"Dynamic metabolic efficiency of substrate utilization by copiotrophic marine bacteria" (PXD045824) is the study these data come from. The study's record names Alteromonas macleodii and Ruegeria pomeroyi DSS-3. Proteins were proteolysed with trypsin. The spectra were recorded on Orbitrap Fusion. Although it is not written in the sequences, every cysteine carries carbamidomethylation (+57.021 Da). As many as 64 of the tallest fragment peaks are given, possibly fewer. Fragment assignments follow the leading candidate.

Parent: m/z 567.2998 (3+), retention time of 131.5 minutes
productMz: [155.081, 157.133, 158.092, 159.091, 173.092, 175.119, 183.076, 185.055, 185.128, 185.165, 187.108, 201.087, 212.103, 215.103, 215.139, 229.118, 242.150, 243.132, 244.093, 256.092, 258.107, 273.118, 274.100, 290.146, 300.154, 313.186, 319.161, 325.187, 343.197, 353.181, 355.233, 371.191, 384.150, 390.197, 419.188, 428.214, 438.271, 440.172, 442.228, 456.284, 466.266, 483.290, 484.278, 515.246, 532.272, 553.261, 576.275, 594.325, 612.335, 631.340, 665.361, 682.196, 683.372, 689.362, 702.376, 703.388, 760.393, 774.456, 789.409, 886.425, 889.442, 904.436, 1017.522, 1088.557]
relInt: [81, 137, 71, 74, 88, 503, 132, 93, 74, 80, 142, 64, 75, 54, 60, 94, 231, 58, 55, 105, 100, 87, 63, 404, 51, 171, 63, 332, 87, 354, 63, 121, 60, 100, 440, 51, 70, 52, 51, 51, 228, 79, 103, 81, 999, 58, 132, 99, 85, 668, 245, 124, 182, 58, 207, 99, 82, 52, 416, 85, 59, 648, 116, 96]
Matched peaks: {"157.133": "internal-AI-CO", "158.092": "y1-NH3", "173.092": "a2", "175.119": "y1", "183.076": "b2-H2O", "185.128": "internal-AI", "201.087": "b2", "215.139": "internal-LE-CO", "229.118": "internal-ID", "242.150": "internal-LQ", "243.132": "internal-LE", "258.107": "b3", "273.118": "y2-NH3", "290.146": "y2", "300.154": "internal-AID", "313.186": "internal-LQA", "343.197": "a4", "353.181": "b4-H2O", "355.233": "internal-LLQ", "371.191": "b4", "419.188": "y3", "428.214": "internal-QAID", "456.284": "a5", "466.266": "b5-H2O", "484.278": "b5", "515.246": "y4-NH3", "532.272": "y4", "594.325": "b6-H2O", "612.335": "b6", "631.340": "y5", "683.372": "b7", "702.376": "y6", "789.409": "y7", "886.425": "y8-H2O", "904.436": "y8", "1017.522": "y9", "1088.557": "y10"}
Top hit: EAGLLQAIDSAVLEDR, 0.99
PTMs: none
Chemical formula: C72H122N20O27
Calculated mass: 1698.8788 Da
Matched intensity: 75%
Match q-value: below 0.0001
Species: Ruegeria pomeroyi
Neutral mass: 1698.878 Da